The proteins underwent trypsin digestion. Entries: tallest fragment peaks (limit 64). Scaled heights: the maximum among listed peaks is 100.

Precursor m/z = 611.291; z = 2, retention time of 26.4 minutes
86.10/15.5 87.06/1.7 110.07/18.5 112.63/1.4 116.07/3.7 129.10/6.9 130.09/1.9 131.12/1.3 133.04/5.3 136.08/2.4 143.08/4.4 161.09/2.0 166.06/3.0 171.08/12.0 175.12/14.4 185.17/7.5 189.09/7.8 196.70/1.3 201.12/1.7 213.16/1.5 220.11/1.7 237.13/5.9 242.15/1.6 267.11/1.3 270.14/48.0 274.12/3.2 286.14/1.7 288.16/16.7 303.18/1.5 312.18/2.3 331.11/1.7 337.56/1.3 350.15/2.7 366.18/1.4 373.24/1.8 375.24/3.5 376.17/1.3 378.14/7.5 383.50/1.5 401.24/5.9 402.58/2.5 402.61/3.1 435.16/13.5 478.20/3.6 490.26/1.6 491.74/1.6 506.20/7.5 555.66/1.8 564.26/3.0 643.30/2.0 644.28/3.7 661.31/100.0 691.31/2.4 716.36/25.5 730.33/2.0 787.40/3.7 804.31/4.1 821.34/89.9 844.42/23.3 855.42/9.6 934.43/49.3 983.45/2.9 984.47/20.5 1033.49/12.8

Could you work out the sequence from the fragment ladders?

The neutral mass of the precursor (m/z 611.291, 2+) is 1220.567 Da.

y ladder, read from the C-terminal end, beginning with water plus a proton (19.018):
y1 175.12: +156.10 = R
y2 303.18: +128.06 = Q
y4 564.26: +261.08 = a gap (could be C(+57.02) + T, or M(+15.99) + N, in either order)
y5 661.31: +97.05 = P
y6 821.34: +160.03 = C(+57.02)
y7 934.43: +113.09 = L/I
y8 1033.49: +99.06 = V
MH+ minus the last y ion: 188.08 = a gap (could be S + T, in either order)

b series, reading in from the N-terminus, initial value a proton (1.007):
b2 189.09: +188.08 = a gap (could be S + T, in either order)
b3 288.16: +99.07 = V
b4 401.24: +113.08 = L/I

Result: [188.08 Da]VLC(cam)P[261.08 Da]QR, incomplete where a mass is shown. Leu and Ile weigh the same, so both are written L.

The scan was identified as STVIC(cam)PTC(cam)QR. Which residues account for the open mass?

- ST: calculated 188.080, observed 188.08
- TC(cam): calculated 261.078, observed 261.08
Peptide mass: 1220.564 Da (calculated).

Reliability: 0.99
Labelled peaks:
imm(L/I)	86.10
imm(C(cam))	133.04
a2	161.09
b2-H2O	171.08
y1	175.12
internal-VI-CO	185.17
b2	189.09
internal-TV	201.12
internal-VI	213.16
b3-H2O	270.14
internal-IC(cam)	274.12
b3	288.16
y2	303.18
a4	373.24
b4	401.24
y4	564.26
y5-H2O	643.30
y5-NH3	644.28
y5	661.31
y6-NH3	804.31
y6	821.34
y7	934.43
y8	1033.49